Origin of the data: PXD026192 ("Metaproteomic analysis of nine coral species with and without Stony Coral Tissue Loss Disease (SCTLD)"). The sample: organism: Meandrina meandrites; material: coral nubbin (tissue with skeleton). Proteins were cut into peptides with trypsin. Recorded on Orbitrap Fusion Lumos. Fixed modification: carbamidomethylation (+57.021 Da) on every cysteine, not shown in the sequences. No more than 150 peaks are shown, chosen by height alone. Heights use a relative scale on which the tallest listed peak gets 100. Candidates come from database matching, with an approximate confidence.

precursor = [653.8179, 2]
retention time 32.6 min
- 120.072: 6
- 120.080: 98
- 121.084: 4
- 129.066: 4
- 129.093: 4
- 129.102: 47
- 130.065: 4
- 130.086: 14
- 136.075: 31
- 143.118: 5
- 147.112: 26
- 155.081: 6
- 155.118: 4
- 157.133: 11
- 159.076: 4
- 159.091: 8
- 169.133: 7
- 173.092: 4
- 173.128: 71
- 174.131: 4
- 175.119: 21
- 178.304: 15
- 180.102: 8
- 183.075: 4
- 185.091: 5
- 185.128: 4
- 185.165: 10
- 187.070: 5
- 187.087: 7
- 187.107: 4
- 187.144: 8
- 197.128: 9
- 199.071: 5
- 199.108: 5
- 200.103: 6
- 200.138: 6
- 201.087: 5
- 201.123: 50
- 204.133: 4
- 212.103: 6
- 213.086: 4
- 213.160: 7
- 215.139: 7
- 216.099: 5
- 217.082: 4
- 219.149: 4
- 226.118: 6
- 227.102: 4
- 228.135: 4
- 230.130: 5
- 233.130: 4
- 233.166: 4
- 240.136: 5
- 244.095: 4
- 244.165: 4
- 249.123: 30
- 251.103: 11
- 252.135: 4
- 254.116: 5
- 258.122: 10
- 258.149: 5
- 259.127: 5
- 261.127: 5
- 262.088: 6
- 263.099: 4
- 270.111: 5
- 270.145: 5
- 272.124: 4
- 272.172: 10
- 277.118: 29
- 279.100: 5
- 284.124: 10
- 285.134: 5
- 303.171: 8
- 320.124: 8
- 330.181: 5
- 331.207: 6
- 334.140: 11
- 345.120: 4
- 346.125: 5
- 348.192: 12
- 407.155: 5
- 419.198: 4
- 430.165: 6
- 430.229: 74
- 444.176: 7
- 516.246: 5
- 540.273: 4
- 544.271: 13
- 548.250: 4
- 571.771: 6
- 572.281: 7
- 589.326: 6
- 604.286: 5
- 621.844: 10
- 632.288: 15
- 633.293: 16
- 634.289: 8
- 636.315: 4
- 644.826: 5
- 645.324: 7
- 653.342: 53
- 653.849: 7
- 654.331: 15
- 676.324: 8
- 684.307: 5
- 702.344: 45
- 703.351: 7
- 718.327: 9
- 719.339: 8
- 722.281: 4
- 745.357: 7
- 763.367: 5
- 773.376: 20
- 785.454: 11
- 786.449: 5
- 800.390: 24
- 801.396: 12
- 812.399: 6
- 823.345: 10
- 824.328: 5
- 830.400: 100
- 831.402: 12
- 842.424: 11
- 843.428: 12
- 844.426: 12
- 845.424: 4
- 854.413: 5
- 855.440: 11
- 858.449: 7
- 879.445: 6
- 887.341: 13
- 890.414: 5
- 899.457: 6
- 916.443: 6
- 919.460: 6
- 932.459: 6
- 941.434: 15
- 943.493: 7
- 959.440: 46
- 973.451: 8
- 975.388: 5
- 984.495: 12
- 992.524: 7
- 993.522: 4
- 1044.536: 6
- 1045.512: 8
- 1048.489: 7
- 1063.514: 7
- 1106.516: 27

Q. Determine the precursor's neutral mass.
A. 1305.621 Da, obtained as 2 × (m/z − 1.00728).

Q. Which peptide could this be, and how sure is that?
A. SLFEGAGTNPGEK - very strong, 99%

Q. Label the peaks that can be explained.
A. y(9)+ = 830.400 | Imm-F = 120.080 | y(4)+ = 430.229 | a(2)+ = 173.128 | b(2)+ = 201.123 | y(1)-H2O+ = 129.102 | y(10)+ = 959.440 | y(7)+ = 702.344 | internal FE-CO = 249.123 | internal FE = 277.118 | y(11)+ = 1106.516 | y(1)+ = 147.112 | y(8)+ = 773.376 | y(10)-H2O+ = 941.434 | y(1)-NH3+ = 130.086 | y(5)+ = 544.271 | b(3)+ = 348.192 | y(9)+ iso1 = 831.402 | internal FEG = 334.140 | internal PGE = 284.124 | y(7)+ iso1 = 703.351 | y(6)+ = 645.324 | b(8)-H2O+ = 745.357 | y(9)-H2O+ = 812.399 | internal NP = 212.103 | internal PG = 155.081 | y(2)-H2O+ = 258.149 | internal TN = 216.099 | b(8)+ = 763.367 | internal EG = 187.070 | b(3)-H2O+ = 330.181 | b(5)-H2O+ = 516.246 | internal GT = 159.076 | Imm-F iso1 = 121.084 | a(2)+ iso1 = 174.131 | internal GA = 129.066

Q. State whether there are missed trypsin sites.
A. There are none.

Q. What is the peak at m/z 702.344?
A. The ion at m/z 702.344 is y(7)+, corresponding to the last 7 residues (GTNPGEK), charge 1+.

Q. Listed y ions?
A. y1, y4, y5, y6, y7, y8, y9, y10 and y11.

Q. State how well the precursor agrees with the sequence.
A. m/z (calc) = 653.8173; error = +0.9 ppm.